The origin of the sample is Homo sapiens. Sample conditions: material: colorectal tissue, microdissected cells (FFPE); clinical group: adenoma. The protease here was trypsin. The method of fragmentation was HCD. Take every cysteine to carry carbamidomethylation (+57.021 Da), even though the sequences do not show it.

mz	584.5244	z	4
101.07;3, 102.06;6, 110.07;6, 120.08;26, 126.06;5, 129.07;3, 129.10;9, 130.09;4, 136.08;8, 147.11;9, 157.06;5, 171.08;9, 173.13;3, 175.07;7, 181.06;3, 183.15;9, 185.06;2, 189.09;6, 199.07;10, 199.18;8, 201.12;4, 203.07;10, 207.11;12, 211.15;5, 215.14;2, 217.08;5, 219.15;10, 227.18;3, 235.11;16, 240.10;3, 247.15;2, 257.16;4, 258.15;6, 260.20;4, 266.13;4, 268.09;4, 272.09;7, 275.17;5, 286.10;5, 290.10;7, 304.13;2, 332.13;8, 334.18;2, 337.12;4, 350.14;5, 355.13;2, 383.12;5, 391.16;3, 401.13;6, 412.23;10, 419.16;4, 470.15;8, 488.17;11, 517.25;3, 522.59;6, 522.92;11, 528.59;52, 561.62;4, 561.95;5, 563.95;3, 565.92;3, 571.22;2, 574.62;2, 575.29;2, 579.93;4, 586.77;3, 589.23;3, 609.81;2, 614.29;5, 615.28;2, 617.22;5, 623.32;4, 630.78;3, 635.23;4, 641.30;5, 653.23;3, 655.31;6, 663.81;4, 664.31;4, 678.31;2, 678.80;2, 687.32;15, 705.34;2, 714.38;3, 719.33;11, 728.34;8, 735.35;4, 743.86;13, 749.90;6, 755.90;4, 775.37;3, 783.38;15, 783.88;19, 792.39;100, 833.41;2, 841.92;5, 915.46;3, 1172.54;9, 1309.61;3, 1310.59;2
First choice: ESSDSFVPLLRDCTNSDHQK
Confidence: high
Other contenders: none found
Mods: only the fixed ones; Molecular formula: C96H151N29O37S; Precursor mass error: +5.9 ppm; Bonds covered: 12 of 19; Protein's organism: Homo sapiens; Precursor neutral mass: 2334.068 Da
Annotation:
mz,ion
147.11,y1+
275.17,y2+
412.23,y3+
614.29,y5+
728.34,y6+
630.78,y10++
687.32,y11++
743.86,y12++
792.39,y13++
528.59,y13+++
841.92,y14++
561.62,y14+++
915.46,y15++
217.08,b2+
129.10,y1-H2O+
130.09,y1-NH3+
257.16,y2-H2O+
258.15,y2-NH3+
678.31,y11-H2O++
678.80,y11-NH3++
735.35,y12-NH3++
783.38,y13-H2O++
783.88,y13-NH3++
833.41,y14-NH3++
199.07,b2-H2O+
286.10,b3-H2O+
401.13,b4-H2O+
488.17,b5-H2O+
635.23,b6-H2O+
102.06,a1+
189.09,a2+
157.06,internal SS-H2O
175.07,internal SS
183.15,internal PL-CO
185.06,internal SD-H2O
199.18,internal LL-CO
203.07,internal SD
207.11,internal SF-CO
211.15,internal PL
219.15,internal FV-CO
227.18,internal LL
235.11,internal SF
247.15,internal FV
266.13,internal HQ
272.09,internal SSD-H2O
290.10,internal SSD
332.13,internal DSF-H2O
334.18,internal SFV
350.14,internal DSF
101.07,imm. Q
110.07,imm. H
120.08,imm. F
561.95,y14+++ M+1